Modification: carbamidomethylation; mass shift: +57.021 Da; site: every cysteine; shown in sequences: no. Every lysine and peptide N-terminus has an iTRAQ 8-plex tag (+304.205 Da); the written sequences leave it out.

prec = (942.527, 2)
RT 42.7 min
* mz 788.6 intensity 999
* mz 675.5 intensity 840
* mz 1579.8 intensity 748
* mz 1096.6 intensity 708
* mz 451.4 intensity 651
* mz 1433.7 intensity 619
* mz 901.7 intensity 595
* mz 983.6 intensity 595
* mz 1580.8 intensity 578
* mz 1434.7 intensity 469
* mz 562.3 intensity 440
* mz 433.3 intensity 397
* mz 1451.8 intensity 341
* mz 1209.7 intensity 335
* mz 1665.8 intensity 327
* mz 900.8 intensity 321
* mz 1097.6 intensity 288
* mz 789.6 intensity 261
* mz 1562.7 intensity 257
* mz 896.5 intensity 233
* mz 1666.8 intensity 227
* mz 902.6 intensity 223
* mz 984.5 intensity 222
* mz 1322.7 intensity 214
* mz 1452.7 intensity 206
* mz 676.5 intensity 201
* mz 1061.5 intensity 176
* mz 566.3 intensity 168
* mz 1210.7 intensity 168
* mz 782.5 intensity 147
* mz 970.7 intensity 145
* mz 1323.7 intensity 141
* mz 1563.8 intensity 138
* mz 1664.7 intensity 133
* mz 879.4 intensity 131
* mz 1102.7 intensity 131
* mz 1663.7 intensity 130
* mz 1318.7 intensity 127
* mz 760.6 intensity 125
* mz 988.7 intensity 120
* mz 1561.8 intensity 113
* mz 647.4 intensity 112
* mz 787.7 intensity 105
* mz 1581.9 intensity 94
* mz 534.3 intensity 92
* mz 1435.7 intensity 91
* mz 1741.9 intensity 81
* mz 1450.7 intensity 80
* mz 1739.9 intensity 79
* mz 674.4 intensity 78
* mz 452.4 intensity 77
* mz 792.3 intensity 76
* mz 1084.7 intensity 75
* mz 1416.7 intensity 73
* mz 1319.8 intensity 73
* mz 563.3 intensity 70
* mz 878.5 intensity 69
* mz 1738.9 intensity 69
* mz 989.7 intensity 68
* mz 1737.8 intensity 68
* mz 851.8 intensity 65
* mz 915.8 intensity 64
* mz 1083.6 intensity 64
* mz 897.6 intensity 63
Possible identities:
1) QELILSNSEDK 0.99
Modified residues: only the fixed ones
Monoisotopic mass: 1883.0461 Da
Share of listed intensity explained: 73%
Bonds covered: 9 of 10
Observed mass: 1883.039 Da
Ion assignments: 788.6: b4; 675.5: b3; 1096.6: y7; 451.4: y1; 1433.7: b10; 901.7: b5; 983.6: y6; 1434.7: b10 isotope; 562.3: b2; 433.3: b1; 1451.8: y10; 1209.7: y8; 1097.6: y7 isotope; 789.6: b4 isotope; 896.5: y5; 902.6: b5 isotope; 984.5: y6 isotope; 1322.7: y9; 1452.7: y10 isotope; 676.5: b3 isotope; 566.3: y2; 1210.7: y8 isotope; 782.5: y4; 970.7: b6-H2O; 1323.7: y9 isotope; 879.4: y5-NH3; 1102.7: b7; 1318.7: b9; 760.6: a4; 988.7: b6; 647.4: a3; 534.3: a2; 452.4: y1 isotope; 1084.7: b7-H2O; 1416.7: b10-NH3; 1319.8: b9 isotope; 563.3: b2 isotope; 878.5: y5-H2O; 989.7: b6 isotope; 897.6: y5 isotope

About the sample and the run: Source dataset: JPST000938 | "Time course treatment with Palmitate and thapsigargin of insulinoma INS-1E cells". Origin (species): Rattus rattus. Sample conditions: material: INS-1E insulinoma cells; strain: INS-1E. For digestion, trypsin was used. Acquired on LTQ Orbitrap Velos with CID. MS2 resolution: low (0.5 m/z tolerance).